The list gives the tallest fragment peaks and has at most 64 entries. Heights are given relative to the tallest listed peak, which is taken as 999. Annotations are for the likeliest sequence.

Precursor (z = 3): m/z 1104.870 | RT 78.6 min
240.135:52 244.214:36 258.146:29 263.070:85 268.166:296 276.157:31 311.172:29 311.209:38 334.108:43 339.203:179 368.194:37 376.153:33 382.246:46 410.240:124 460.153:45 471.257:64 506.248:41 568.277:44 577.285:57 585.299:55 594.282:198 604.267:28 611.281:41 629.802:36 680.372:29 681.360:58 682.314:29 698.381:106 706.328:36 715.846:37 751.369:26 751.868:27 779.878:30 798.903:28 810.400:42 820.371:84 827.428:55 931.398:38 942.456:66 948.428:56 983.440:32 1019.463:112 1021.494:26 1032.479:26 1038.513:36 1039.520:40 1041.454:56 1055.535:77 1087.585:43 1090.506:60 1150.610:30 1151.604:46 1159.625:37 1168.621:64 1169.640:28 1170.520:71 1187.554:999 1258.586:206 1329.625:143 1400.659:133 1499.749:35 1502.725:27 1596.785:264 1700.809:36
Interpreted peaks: internal-AAP = 240.14 | y2-18 = 258.15 | internal-M(ox)D = 263.07 | b3-18 = 268.17 | y2 = 276.16 | internal-AAAP = 311.17 | internal-M(ox)DA = 334.11 | internal-APVA = 339.20 | internal-PAAQ = 368.19 | internal-IM(ox)D = 376.15 | internal-PVAAA = 410.24 | b5 = 471.26 | y4 = 506.25 | b6-17 = 568.28 | y5 = 577.29 | b6 = 585.30 | y11(2+) = 594.28 | internal-PAAQNE = 611.28 | y12(2+) = 629.80 | b7-18 = 680.37 | b7-17 = 681.36 | b7 = 698.38 | y6 = 706.33 | y16(2+) = 798.90 | b8-17 = 810.40 | y7 = 820.37 | b8 = 827.43 | y8-17 = 931.40 | b9 = 942.46 | y8 = 948.43 | y9 = 1019.46 | b10-17 = 1038.51 | b10-17 13C = 1039.52 | b10 = 1055.54 | y10 = 1090.51 | b11-18 = 1150.61 | b11-17 = 1151.60 | b11 = 1168.62 | y11-17 = 1170.52 | y11 = 1187.55 | y12 = 1258.59 | y13 = 1329.63 | y14 = 1400.66 | y15 = 1499.75 | y16 = 1596.79
Best match: ALTNANIEDLIM(ox)DAGSAPVAAAPAAQNEATEEK
Match confidence: confident
Modified residues: oxidation on M12; Elemental formula: C138H226N38O54S; Species: Entamoeba histolytica; Precursor neutral mass: 3311.588 Da; Order taken from the database: A1-A5, M12-A17, T30-E31, E32-K33

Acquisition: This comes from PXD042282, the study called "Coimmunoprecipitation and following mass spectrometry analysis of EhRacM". The sample is from Entamoeba histolytica HM-1:IMSS. Sample details: strain: HM-1:IMSS; material: trophozoites; genotype: HA-EhRacM overexpression; treatment: DSP crosslinking; medium: BIS medium; extract: anti-HA co-immunoprecipitation eluate. Proteins were subjected to digestion with trypsin. Spectra were acquired on Orbitrap Fusion Lumos.